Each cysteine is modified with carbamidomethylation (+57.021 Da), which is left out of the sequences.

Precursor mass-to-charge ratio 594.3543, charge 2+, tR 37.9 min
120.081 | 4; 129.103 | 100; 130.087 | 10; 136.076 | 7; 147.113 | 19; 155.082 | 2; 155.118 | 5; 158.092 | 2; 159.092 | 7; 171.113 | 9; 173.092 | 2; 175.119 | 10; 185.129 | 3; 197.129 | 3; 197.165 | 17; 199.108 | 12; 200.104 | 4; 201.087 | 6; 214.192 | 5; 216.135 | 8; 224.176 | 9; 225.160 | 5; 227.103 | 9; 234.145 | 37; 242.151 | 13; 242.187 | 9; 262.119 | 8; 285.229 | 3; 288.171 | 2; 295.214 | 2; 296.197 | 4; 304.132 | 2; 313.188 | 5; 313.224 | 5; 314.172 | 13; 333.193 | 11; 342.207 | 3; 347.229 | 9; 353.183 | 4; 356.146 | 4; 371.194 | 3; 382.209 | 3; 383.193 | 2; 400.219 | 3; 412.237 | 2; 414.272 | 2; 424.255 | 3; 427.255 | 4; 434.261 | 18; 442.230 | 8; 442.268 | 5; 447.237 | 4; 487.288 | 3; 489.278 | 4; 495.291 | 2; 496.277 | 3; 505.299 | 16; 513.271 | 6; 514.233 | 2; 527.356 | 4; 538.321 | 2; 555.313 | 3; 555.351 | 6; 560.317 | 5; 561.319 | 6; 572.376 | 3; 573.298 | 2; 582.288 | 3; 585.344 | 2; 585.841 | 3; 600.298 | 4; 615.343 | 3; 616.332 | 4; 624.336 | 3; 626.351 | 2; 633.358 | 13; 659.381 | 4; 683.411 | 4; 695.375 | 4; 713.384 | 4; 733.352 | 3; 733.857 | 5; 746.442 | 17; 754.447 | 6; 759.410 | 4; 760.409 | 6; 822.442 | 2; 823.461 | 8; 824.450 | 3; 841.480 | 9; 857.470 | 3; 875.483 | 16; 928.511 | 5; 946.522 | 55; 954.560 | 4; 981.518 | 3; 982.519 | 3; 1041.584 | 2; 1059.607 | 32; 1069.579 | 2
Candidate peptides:
1) KLAELQASLSK (99%)
PTMs: none
Monoisotopic mass: 1186.6921 Da
Source protein: Tudor domain-containing protein 1 (TDRD1, Q9BXT4)
Protein's organism: Homo sapiens
Residues whose order the peaks leave open: none
Assigned peaks: 129.103 y1-H2O, 130.087 y1-NH3, 147.113 y1, 173.092 int AE-CO, 185.129 int LA, 200.104 int QA, 201.087 int AE, 214.192 a2, 216.135 y2-H2O, 224.176 b2-H2O, 225.160 b2-NH3, 234.145 y2, 242.151 int LQ, 242.187 b2, 285.229 a3, 295.214 b3-H2O, 296.197 b3-NH3, 313.188 int LQA, 313.224 b3, 314.172 int LAE, 342.207 b6²⁺, 347.229 y3, 353.183 int ELQ-H2O, 371.194 int ELQ, 400.219 int LQAS, 412.237 b8-H2O²⁺, 414.272 a4, 424.255 b4-H2O, 427.255 int LAEL, 434.261 y4, 442.230 int AELQ, 442.268 b4, 487.288 y5-H2O, 505.299 y5, 527.356 a5, 538.321 b5-NH3, 555.351 b5, 585.344 precursor-H2O²⁺, 585.841 precursor-NH3²⁺, 615.343 y6-H2O, 616.332 y6-NH3, 633.358 y6, 683.411 b6, 746.442 y7, 754.447 b7, 823.461 b8-H2O, 824.450 b8-NH3, 841.480 b8, 857.470 y8-H2O, 875.483 y8, 928.511 y9-H2O, 946.522 y9, 954.560 b9, 1059.607 y10

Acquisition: Source organism: Homo sapiens. Recorded for this sample: clinical group: histologically normal; time: adult; material: testis; extract: basic reversed-phase peptide fractionation; method: basic reversed-phase fractionation, LTQ Orbitrap Elite; fraction: 15. Proteolysis: trypsin. Note that fragmentation was by HCD.